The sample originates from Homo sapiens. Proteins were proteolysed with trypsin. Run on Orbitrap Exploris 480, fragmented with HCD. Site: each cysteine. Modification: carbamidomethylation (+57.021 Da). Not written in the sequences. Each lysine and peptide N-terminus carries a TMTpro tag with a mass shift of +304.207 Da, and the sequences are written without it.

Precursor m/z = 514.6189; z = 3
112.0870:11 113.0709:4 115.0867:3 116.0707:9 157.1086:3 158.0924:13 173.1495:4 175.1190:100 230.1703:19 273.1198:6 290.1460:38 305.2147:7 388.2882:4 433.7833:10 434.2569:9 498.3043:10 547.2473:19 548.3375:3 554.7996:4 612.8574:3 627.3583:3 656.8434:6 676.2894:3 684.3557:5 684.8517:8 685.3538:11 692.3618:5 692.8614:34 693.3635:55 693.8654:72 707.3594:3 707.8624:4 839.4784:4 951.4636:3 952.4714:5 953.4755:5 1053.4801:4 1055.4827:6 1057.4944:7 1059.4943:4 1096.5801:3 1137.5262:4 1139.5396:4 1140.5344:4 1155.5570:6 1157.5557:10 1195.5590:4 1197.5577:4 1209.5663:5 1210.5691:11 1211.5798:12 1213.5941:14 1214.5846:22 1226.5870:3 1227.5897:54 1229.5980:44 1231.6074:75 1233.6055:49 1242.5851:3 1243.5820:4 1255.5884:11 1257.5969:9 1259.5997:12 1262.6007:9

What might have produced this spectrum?
EKEQEDR (0.99)

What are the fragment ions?
imm(R-NH3) (112.0870), y1-H2O (157.1086), y1-NH3 (158.0924), y1 (175.1190), y2-NH3 (273.1198), y2 (290.1460), whole tag (305.2147), b2 2+ (433.7833), b1 (434.2569), b3 2+ (498.3043), y4 (547.2473), y6 2+ (554.7996), y5 (676.2894)